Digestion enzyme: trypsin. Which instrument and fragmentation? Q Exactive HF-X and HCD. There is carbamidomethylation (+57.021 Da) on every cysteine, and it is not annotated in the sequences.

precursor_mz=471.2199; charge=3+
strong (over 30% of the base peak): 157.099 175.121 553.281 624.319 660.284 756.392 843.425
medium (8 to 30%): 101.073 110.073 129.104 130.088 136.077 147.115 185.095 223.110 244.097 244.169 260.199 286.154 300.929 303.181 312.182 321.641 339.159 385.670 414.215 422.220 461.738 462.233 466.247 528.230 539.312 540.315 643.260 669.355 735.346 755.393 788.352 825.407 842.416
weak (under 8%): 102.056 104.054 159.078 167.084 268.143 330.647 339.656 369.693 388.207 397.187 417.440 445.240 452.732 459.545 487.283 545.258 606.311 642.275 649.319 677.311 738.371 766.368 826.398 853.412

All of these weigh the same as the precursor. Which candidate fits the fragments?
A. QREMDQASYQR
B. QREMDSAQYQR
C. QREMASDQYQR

QREMDQASYQR (A).

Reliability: 0.90
What each peak is: 553.28 y(4); 624.32 y(5); 175.12 y(1); 660.28 b(5); 466.25 y(3); 303.18 y(2); 136.08 imm. Y; 643.26 b(5)-NH3; 101.07 a(1); 788.35 b(6); 321.64 b(5)-H2O++; 286.15 y(2)-NH3; 414.22 b(3); 528.23 b(4)-NH3; 735.35 y(6)-NH3; 244.10 DQ internal; 385.67 b(6)-H2O++; 330.65 b(5)++; 397.19 b(3)-NH3; 268.14 b(2)-NH3; 642.28 b(5)-H2O; 545.26 b(4); 104.05 imm. M; 102.06 imm. E; 606.31 y(5)-H2O; 159.08 AS internal